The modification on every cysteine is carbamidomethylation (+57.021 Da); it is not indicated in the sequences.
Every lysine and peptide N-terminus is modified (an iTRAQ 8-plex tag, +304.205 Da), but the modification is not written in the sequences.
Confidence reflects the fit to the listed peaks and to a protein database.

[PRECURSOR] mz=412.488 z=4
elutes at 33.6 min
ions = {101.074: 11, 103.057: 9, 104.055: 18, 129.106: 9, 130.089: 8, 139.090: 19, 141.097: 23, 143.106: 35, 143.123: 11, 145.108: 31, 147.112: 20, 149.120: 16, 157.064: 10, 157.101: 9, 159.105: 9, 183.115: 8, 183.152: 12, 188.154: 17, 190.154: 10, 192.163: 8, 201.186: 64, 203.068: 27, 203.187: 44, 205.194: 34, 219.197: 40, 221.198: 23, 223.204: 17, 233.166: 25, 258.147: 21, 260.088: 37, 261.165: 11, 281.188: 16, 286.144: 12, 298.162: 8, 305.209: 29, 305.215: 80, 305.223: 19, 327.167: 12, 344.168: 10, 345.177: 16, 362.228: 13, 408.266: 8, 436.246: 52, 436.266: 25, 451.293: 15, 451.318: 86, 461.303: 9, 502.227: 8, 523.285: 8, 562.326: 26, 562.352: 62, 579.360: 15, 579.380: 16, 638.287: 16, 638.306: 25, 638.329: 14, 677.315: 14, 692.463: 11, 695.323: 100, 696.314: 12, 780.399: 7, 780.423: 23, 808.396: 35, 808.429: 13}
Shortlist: {"MSDGLFLQK": "99%"}
Mods: only the fixed ones | Molecular formula: C60[13C]14H123N17[15N]2O20S | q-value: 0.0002 | Source protein: Isocitrate dehydrogenase [NAD] subunit, mitochondrial (IDH3A, A0ABI7Z6N7) | Organism: Felis catus | Observed mass: 1645.923 Da
Ion assignments: 451.318 y_1; 579.380 y_2; 692.463 y_3; 436.246 b_1; 523.285 b_2; 638.306 b_3; 695.323 b_4; 808.429 b_5; 562.352 y_2-17; 677.315 b_4-18; 780.423 a_5; 260.088 SDG internal; 104.055 imm. M

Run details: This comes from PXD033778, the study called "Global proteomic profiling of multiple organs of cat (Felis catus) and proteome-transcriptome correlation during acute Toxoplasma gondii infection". Sample from Felis catus. Experimental condition: time: 7 days post-infection. The sample was digested using trypsin. Source instrument: TripleTOF 5600.